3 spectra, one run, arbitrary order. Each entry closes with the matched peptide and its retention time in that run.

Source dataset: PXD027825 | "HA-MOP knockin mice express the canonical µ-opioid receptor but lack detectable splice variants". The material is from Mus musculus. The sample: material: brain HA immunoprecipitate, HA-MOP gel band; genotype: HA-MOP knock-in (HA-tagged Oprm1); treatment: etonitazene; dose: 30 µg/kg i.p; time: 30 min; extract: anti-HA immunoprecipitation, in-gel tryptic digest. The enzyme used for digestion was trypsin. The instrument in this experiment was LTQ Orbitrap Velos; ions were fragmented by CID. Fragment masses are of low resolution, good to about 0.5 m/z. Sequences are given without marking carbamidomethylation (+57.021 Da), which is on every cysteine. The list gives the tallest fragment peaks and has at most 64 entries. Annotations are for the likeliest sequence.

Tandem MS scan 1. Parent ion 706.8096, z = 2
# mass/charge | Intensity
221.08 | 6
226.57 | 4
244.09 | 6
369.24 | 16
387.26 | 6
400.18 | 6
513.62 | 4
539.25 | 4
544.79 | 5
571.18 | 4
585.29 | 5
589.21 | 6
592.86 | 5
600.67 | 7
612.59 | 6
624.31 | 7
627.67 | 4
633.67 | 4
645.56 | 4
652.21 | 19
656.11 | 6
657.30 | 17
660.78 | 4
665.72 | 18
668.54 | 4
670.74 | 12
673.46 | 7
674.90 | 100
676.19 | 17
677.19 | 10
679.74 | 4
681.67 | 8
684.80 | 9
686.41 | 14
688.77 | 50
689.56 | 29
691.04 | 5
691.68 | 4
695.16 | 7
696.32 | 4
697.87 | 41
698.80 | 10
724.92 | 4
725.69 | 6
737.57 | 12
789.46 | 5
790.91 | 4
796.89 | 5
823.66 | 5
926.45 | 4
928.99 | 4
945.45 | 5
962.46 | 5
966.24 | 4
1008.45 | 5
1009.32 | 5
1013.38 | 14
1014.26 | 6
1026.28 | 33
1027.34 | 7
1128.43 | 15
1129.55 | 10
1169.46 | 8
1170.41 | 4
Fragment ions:
y2 244.09
y3 387.26
y5 589.21
y6 676.19
y7 789.46
y8 926.45
y9 1013.38
y10 1128.43
b3 400.18
b9 1026.28
b10 1169.46
y5-H2O 571.18
b6 2+ or y3-H2O 369.24
p-H2O 2+ 697.87
y9 isotope 1014.26
b9 isotope 1027.34
y10 isotope 1129.55
b10 isotope 1170.41
Shortlist:
* M(+15.99)HDSHLSSDE(+14.02)PK (confidence 0.90)
Elution time: 30.5 minutes

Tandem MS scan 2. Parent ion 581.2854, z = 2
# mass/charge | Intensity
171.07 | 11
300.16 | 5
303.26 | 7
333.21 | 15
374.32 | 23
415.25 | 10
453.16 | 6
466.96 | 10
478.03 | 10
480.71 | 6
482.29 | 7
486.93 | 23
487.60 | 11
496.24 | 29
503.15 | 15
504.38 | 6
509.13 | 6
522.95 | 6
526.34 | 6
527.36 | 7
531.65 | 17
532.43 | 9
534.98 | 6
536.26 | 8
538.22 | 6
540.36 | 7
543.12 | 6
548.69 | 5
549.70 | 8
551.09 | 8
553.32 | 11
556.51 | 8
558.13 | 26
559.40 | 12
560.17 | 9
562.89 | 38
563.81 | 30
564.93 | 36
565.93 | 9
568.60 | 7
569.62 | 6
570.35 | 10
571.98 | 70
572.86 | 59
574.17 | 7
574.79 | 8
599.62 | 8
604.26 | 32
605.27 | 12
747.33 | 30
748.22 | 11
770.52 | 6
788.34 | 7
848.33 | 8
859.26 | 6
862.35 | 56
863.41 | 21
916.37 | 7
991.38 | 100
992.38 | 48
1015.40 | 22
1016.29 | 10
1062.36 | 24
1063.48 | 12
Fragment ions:
y3 303.26
y5 503.15
y6 604.26
y7 747.33
y8 862.35
y9 991.38
y9 2+ 496.24
y10 1062.36
y10 2+ 531.65
b2 171.07
b3 300.16
b4 415.25
b5 558.13
b7 788.34
b8 859.26
b9 916.37
b10 1015.40
y4 or y7 2+ 374.32
p-H2O 2+ 571.98
y6 isotope 605.27
y7 isotope 748.22
y8 isotope 863.41
y9 isotope 992.38
b10 isotope 1016.29
y10 isotope 1063.48
Shortlist:
* VAEDE(+14.02)TEAGVK (confidence 0.90)
Elution time: 44.3 minutes

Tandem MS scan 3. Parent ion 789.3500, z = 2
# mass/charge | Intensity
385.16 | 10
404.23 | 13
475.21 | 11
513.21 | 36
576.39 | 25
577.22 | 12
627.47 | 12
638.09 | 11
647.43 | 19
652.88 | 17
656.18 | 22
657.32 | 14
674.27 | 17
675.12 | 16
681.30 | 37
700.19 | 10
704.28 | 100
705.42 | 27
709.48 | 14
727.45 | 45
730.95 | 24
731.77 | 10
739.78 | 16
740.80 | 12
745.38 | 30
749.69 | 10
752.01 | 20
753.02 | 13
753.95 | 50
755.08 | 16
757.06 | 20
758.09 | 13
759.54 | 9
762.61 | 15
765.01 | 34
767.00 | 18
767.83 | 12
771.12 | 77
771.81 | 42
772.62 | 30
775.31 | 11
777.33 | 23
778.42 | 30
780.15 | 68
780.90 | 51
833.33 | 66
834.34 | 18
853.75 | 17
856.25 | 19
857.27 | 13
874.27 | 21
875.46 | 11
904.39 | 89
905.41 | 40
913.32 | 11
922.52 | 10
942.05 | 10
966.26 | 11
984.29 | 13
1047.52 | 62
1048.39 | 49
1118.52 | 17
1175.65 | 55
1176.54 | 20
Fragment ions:
y4 404.23
y5 475.21
y6 576.39
y7 647.43
y8 704.28
y9 833.33
y10 904.39
y11 1047.52
y12 1118.52
y13 1175.65
y14 2+ 652.88
y15 2+ 681.30
b7 674.27
b8 745.38
b9 874.27
b4-H2O 385.16
b6-H2O 513.21
b7-H2O 656.18
b9-H2O 856.25
b10-H2O 913.32
b11-H2O 984.29
p-H2O 2+ 780.15
y6 isotope 577.22
y8 isotope 705.42
y9 isotope 834.34
b9-H2O isotope 857.27
b9 isotope 875.46
y10 isotope 905.41
y11 isotope 1048.39
y13 isotope 1176.54
Shortlist:
* ESGEGAE(+14.02)AEGATAEGAK (confidence 0.90)
Elution time: 41.4 minutes